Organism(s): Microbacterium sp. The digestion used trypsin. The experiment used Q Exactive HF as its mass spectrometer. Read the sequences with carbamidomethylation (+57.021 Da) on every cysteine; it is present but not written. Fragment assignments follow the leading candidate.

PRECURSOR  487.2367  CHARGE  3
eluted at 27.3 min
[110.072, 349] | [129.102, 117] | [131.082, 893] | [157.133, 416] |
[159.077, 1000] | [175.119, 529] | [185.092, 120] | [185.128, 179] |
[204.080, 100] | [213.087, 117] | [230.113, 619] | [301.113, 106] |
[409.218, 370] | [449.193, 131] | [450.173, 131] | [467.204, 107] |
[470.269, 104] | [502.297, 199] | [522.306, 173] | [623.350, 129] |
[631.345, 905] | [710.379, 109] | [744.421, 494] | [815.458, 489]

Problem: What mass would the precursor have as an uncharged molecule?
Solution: In daltons, 1458.688, from (m/z − 1.00728) × 3.

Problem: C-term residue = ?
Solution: Residue: arginine (R).

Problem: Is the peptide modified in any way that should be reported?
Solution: No.

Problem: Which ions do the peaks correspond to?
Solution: 175.12 = y1 +R, 409.22 = y3 +YA, 522.31 = y4 +I, 623.35 = y5 +T, 710.38 = y6 +S, 467.20 = b4, 449.19 = b4-H2O, 450.17 = b4-NH3, 110.07 = imm. H

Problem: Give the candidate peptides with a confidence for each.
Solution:
  QHSNPDASTIYAR - confident

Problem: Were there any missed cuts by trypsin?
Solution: Missed sites: 0.

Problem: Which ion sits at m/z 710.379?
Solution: m/z 710.379: y6, the last 6 residues (STIYAR), charge 1+.

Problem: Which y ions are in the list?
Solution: y1, y3, y4, y5 and y6.

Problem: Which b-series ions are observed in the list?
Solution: b4.